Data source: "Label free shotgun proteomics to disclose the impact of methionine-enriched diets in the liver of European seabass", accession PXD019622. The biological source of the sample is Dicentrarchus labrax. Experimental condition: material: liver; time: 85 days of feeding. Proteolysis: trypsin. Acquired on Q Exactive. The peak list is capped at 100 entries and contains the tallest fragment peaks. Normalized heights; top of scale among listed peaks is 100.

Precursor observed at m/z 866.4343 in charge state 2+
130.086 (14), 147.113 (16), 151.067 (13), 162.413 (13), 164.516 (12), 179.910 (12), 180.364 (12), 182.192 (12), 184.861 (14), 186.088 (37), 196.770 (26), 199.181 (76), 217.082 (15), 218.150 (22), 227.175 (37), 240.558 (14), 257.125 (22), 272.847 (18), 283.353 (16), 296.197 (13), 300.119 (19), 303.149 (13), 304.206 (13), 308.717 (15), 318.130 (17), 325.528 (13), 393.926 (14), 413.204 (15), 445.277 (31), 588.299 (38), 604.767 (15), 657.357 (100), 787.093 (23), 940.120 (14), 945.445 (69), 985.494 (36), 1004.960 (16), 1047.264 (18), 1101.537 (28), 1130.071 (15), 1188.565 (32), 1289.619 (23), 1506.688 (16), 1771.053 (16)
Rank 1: LISETSGVC[Carbamidomethyl]QPDQVAK
ID confidence: confident
Formula: C72H122N20O27S
Calculated mass: 1730.8509 Da
Precursor error: +1.8 ppm
Neutral mass: 1730.854 Da
Fragment assignments:
| m/z | ion |
|---|---|
| 130.09 | y1-NH3 |
| 147.11 | y1 |
| 199.18 | a2 |
| 217.08 | int(SE) |
| 218.15 | y2 |
| 227.18 | b2 |
| 296.20 | b3-H2O |
| 300.12 | int(SET-H2O) |
| 318.13 | int(SET) |
| 445.28 | y4 |
| 657.36 | y6 |
| 945.45 | y8 |
| 1101.54 | y10 |
| 1188.57 | y11 |
| 1289.62 | y12 |